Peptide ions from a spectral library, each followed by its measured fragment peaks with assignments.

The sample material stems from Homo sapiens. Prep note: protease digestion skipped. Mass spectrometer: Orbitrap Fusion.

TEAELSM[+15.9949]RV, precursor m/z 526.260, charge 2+
109.438;16
110.071;15
128.230;14
129.102;70
134.110;15
134.117;16
134.130;23
135.283;13
135.682;15
136.076;14
136.755;16
138.171;14
140.071;92
141.782;14
159.076;29
160.167;16
166.877;16
168.066;44
171.150;23
173.092;41
173.129;23
173.443;152
174.522;15
185.092;45
193.780;19
201.087;59
201.299;17
201.778;17
203.103;445 "a2"
213.087;23 "b2-H2O"
231.098;355 "b2"
284.124;30 "b3-H2O"
302.135;26 "b3"
312.120;28
315.295;36
315.318;64
315.342;26
315.363;27
356.417;34
390.224;26
393.516;31
405.467;23
419.743;34
419.791;40
419.832;36
419.861;39
444.257;133 "y4-CH4SO"
462.247;331
493.227;27
508.254;192 "y4"
557.341;223 "y5-CH4SO"
621.337;189 "y5"
658.353;150
686.384;208 "y6-CH4SO"
713.472;35
722.353;46
740.566;31
750.386;147 "y6"
757.421;999 "y7-CH4SO"
821.421;447 "y7"
842.320;38
853.434;48
875.867;58
875.969;50
Confidence: secure

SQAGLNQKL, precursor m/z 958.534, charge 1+
216.098;831 "b2"
226.083;267
228.134;179 "internal LN"
239.151;484
240.134;646
242.150;221 "internal AGL"
243.109;999 "internal NQ"
257.161;216 "internal QK"
260.197;686 "y2"
284.160;264
285.156;172 "internal GLN"
287.135;415 "b3"
309.120;177
309.156;236
311.172;193
326.146;304 "b4-H2O"
327.130;435 "b4-NH3"
336.167;420
337.151;738
339.166;184
344.156;677 "b4"
354.177;619
356.193;610 "internal LNQ"
370.245;345 "y3-H2O"
371.204;244 "internal NQK"
371.229;610
373.220;242
388.256;234 "y3"
396.152;319
412.211;261
422.204;192
429.246;642 "a5"
439.231;351 "b5-H2O"
440.216;241 "b5-NH3"
450.235;203
457.241;600 "b5"
467.225;327
467.262;381
468.245;289
484.252;476
485.272;494 "y4-NH3"
502.299;840 "y4"
507.257;231
509.235;203
526.263;177
536.247;242
537.232;183
553.274;361 "b6-H2O"
554.257;439 "b6-NH3"
571.284;448 "b6"
588.311;238
595.324;243
615.383;228 "y5"
655.377;209 "y6-NH3"
672.405;517 "y6"
681.331;219 "b7-H2O"
682.315;328 "b7-NH3"
699.342;421 "b7"
726.416;321 "y7-NH3"
743.442;824 "y7"
845.448;261
923.494;272
940.523;269 "p-H2O"
941.506;739 "p-NH3"
Confidence: secure

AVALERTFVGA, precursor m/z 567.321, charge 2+
102.055;15 "imm(E)"
110.071;39
129.102;48 "internal VG-CO"
132.101;20
136.076;115
143.118;324 "a2"
147.076;99 "y2"
157.097;16 "internal VG"
157.133;24 "internal AL-CO"
171.113;188 "b2"
173.445;28
185.128;19 "internal AL"
195.076;21
197.128;18
201.123;37
203.103;41
217.082;17
230.114;18
231.098;47
237.135;21
239.153;63
241.082;14
242.150;78 "b3"
246.144;19 "y3"
249.123;15 "internal TF"
251.150;20
354.214;21
364.234;15
375.133;29
418.210;24
430.753;22
468.294;36
470.273;20 "internal ALER"
482.200;25
496.289;42
539.331;48
554.295;17
619.356;12
623.275;14
633.336;21 "y6-NH3"
640.378;29 "b6"
650.364;78 "y6"
690.403;42
706.318;24
713.432;31 "a7"
718.386;77
741.425;64 "b7"
779.406;233 "y7"
789.465;93
800.429;19
803.441;23
817.460;133
838.365;13
844.467;26
860.501;145 "a8"
874.483;77 "y8-H2O"
888.494;244 "b8"
892.490;368 "y8"
928.495;21
945.517;34 "y9-H2O"
959.569;187 "a9"
963.527;999 "y9"
987.566;103 "b9"
1062.599;16 "y10"
Confidence: secure

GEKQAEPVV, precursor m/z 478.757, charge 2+
101.070;95 "imm(Q)"
102.055;153 "imm(E)"
115.086;45
118.087;316 "y1"
129.102;537
132.102;86
136.075;124
141.066;187
155.082;42
159.077;279 "a2"
159.113;71
169.134;507 "internal PV-CO"
173.092;159
173.445;119
187.072;180 "b2"
195.113;89
197.129;285 "internal PV"
200.103;63 "internal QA"
207.113;41
209.092;59 "internal EP-H2O"
217.155;143 "y2"
222.124;53
226.119;94
227.103;151 "internal EP"
239.150;72
240.135;181
260.198;57
314.208;196 "y3"
315.168;43 "b3"
316.561;46
316.590;62
329.147;111 "internal QAE"
356.686;58
370.683;142 "b7++"
394.208;44
408.188;84
421.491;50
422.205;48
425.214;142 "b4-H2O"
426.198;75 "b4-NH3"
439.230;56
443.225;268 "b4"
457.241;293 "internal EKQA"
469.241;43
496.252;51 "b5-H2O"
497.237;132 "b5-NH3"
514.263;217 "b5"
515.247;44
523.252;105
526.306;81
537.270;44
540.279;53
554.297;215
608.269;153
615.311;92 "a6"
625.294;288 "b6-H2O"
626.278;255 "b6-NH3"
643.306;999 "b6"
653.363;64
697.356;53
740.361;49 "b7"
756.430;42
839.426;159 "b8"
879.347;55
Confidence: secure

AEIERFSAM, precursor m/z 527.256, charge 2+
102.055;166 "imm(E)"
104.053;83 "imm(M)"
110.071;107
118.086;69
120.081;257 "imm(F)"
129.103;258
132.102;54
136.076;234
143.118;198
147.113;55
150.058;195 "y1"
155.082;79
159.077;139
159.092;158
171.113;85
173.092;324 "a2"
173.128;156
173.437;55
173.446;220
187.072;52
188.071;474
189.087;100
201.087;213 "b2"
203.103;71
205.097;205
205.119;54
221.095;57 "y2"
229.118;54
267.109;157
302.064;175
316.958;50
348.168;64
366.178;183
399.203;64
421.906;83
421.978;50
422.006;51
428.263;102
432.222;61
480.257;365
484.243;87
499.336;666
593.341;96
599.316;68 "b5"
611.299;139 "y5"
651.275;58
740.342;405 "y6"
750.344;195
754.425;374
785.733;59
805.425;114 "a7"
809.354;78
823.424;65
826.381;77
833.421;127 "b7"
853.424;999 "y7"
865.465;63
876.459;223 "a8"
880.213;83
880.336;81
880.433;64
894.401;160
904.455;184 "b8"
982.449;78
Confidence: secure